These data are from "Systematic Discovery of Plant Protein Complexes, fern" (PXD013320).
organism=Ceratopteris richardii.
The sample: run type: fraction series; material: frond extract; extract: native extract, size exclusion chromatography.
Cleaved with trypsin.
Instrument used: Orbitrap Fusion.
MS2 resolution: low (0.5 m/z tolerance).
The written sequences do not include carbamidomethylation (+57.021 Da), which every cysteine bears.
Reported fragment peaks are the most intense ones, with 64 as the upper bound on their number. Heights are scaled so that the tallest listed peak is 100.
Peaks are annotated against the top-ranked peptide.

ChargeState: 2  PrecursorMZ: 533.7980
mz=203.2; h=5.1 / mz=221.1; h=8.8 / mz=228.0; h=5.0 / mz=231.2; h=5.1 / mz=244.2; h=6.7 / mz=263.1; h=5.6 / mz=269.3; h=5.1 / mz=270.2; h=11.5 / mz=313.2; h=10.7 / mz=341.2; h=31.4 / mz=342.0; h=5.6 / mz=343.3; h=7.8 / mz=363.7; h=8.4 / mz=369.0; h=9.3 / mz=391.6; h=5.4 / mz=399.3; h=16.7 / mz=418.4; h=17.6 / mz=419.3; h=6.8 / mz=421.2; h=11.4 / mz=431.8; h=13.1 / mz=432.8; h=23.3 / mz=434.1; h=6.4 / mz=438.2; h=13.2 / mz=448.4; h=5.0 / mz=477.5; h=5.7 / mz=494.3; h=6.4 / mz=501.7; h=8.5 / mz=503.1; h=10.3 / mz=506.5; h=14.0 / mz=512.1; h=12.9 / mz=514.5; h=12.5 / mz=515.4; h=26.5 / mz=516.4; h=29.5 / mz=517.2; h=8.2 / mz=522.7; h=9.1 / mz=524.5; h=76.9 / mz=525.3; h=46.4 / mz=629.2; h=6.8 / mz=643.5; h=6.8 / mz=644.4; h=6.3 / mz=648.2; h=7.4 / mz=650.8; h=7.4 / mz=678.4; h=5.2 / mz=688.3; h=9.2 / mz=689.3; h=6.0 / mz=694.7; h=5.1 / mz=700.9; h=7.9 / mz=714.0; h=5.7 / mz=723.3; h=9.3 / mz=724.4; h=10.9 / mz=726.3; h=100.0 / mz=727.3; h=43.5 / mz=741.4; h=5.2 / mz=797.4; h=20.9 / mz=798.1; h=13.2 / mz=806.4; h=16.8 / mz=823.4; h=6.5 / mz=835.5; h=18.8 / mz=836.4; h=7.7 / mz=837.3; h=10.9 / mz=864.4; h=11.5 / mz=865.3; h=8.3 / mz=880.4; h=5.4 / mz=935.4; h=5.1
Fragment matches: 244.2 -> y(2) +PK | 343.3 -> y(3) +V | 726.3 -> y(7) | 363.7 -> y(7)++ | 797.4 -> y(8) +A | 399.3 -> y(8)++ | 270.2 -> b(3) +LGV | 341.2 -> b(4) +A | 438.2 -> b(5) +P | 724.4 -> b(8) +GND | 823.4 -> b(9) +V | 935.4 -> y(10)-H2O | 806.4 -> b(9)-NH3 | 313.2 -> a(4) | 524.5 -> parent-H2O++ | 727.3 -> y(7) isotope
Likeliest peptide: LGVAPGNDVPK (99%)
Mods: none; Chemical formula: C47H79N13O15; Calculated mass: 1065.5819 Da; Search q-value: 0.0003; Protein: Biotin carboxyl carrier protein of acetyl-CoA carboxylase (KP509_27G014400, A0A8T2RG53); Species: Ceratopteris richardii; Neutral mass: 1065.581 Da; Residues whose order the peaks leave open: L1-V3, G6-D8, P10-K11